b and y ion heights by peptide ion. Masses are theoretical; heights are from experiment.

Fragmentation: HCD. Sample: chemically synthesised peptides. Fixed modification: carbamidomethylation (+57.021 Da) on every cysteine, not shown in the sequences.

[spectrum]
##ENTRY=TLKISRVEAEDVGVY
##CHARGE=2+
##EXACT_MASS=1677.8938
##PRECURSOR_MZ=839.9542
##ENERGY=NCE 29
182.081	22 y1+
215.139	10 b2+
281.150	13 y2+
338.171	4 y3+
343.234	2 b3+
437.239	2 y4+
456.318	9 b4+
464.285	3 b8++
499.803	2 b9++
564.325	12 b10++
621.838	80 b11++
671.372	26 b12++
699.451	5 b6+
699.883	100 b13++
732.888	3 y13++
749.417	32 b14++
798.520	4 b7+
927.562	14 b8+
998.599	7 b9+
1127.642	18 b10+
1136.558	2 y10+
1223.590	9 y11+
1242.669	35 b11+
1336.674	9 y12+
1341.737	13 b12+
1398.759	36 b13+
1464.769	4 y13+
1497.827	4 b14+

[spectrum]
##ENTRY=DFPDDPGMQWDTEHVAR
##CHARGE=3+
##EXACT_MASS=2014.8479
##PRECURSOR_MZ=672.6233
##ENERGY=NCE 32
175.119	30 y1+
241.645	7 y4++
246.156	16 y2+
263.103	12 b2+
345.224	12 y3+
356.690	8 y6++
482.283	25 y4+
507.244	9 y8++
571.273	7 y9++
611.326	10 y5+
636.793	7 y10++
665.304	12 y11++
712.374	30 y6+
713.830	100 y12++
771.344	13 y13++
827.401	35 y7+
828.857	9 y14++
877.384	16 y15++
1013.480	36 y8+
1141.538	15 y9+
1329.600	7 y11+
1426.653	7 y12+

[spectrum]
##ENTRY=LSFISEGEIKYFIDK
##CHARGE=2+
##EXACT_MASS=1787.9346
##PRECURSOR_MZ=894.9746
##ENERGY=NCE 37
147.113	44 y1+
201.123	70 b2+
262.140	100 y2+
348.192	46 b3+
375.224	37 y3+
522.292	61 y4+
664.840	9 y11++
685.356	72 y5+
813.451	57 y6+
926.535	20 y7+
1055.577	9 y8+
1112.599	28 y9+
1241.641	11 y10+
1328.673	44 y11+
1441.757	15 y12+

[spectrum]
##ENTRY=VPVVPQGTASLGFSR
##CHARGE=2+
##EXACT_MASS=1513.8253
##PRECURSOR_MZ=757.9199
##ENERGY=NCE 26
197.128	13 b2+
296.197	44 b3+
395.265	35 b4+
466.241	1 y4+
560.791	35 y11++
610.325	10 y12++
620.377	1 b6+
666.357	1 y6+
708.386	14 y14++
737.394	1 y7+
838.442	1 y8+
895.463	5 y9+
1023.522	3 y10+
1120.575	100 y11+
1219.643	8 y12+
1318.711	5 y13+

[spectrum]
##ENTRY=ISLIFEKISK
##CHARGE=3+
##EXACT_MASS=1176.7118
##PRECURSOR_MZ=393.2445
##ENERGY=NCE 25
147.113	4 y1+
201.123	48 b2+
234.145	7 y2+
314.207	12 b3+
347.229	5 y3+
376.221	10 y6++
432.763	47 y7++
475.324	8 y4+
489.305	27 y8++
532.821	100 y9++
604.366	15 y5+
751.435	66 y6+
831.497	3 b7+
864.519	32 y7+

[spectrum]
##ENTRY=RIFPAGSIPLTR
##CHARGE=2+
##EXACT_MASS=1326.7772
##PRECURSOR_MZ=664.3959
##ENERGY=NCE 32
175.119	93 y1+
270.192	9 b2+
276.167	8 y2+
372.224	4 y7++
417.261	17 b3+
421.748	4 b8++
456.269	21 y9++
470.274	8 b9++
486.303	22 y4+
529.803	10 y10++
585.351	4 b5+
599.388	6 y5+
642.372	46 b6+
729.404	35 b7+
743.441	16 y7+
814.478	75 y8+
842.488	100 b8+
911.531	82 y9+
1052.625	23 b10+
1058.599	43 y10+
1153.673	39 b11+
1171.683	57 y11+